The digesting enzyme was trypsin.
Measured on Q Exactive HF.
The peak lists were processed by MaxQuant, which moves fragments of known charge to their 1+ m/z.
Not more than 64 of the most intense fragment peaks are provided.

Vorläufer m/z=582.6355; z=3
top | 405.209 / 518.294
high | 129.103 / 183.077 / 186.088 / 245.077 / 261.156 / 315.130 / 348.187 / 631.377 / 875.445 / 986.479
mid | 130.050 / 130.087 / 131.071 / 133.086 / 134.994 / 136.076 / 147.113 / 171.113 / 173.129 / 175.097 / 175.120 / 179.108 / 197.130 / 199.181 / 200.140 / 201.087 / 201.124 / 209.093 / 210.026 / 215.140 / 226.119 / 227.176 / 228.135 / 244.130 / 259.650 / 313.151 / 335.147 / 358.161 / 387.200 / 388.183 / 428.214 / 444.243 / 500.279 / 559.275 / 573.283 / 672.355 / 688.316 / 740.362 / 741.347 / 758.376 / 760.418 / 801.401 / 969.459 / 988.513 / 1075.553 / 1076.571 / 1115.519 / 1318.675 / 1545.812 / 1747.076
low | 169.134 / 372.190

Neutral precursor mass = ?
Neutral mass: 1744.885 Da; formula: (m/z − 1.00728) × 3.

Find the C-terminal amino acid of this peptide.
Residue: lysine (K).

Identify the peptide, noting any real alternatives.
(ac)-SANLDKSLDEIIGSNK (confidence 0.99)

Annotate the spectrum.
- y1-H2O, 129.103
- b1, 130.050
- y1-NH3, 130.087
- y1, 147.113
- internal IG, 171.113
- internal SL-CO, 173.129
- b2-H2O, 183.077
- internal AN, 186.088
- internal II-CO, 199.181
- internal NL-CO, 200.140
- b2, 201.087
- internal SL, 201.124
- internal II, 227.176
- internal NL, 228.135
- y2-NH3, 244.130
- internal DE, 245.077
- y5++, 259.650
- y2, 261.156
- b3, 315.130
- y3, 348.187
- internal LDE, 358.161
- internal IGSN, 372.190
- y4-H2O, 387.200
- y4-NH3, 388.183
- y4, 405.209
- b4, 428.214
- internal LDKS, 444.243
- y5-H2O, 500.279
- y5, 518.294
- y6, 631.377
- b7-H2O, 740.362
- b7-NH3, 741.347
- y7, 760.418
- y8, 875.445
- b9-NH3, 969.459
- b9, 986.479
- b10, 1115.519
- y12, 1318.675
- y14, 1545.812

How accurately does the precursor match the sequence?
A theoretical m/z of 582.6354 puts the error at +0.2 ppm.

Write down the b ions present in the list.
b1, b2, b3, b4, b9 and b10.

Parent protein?
RNA annealing protein YRA1 (YRA1, Q12159, Saccharomyces cerevisiae), residues 2 to 17.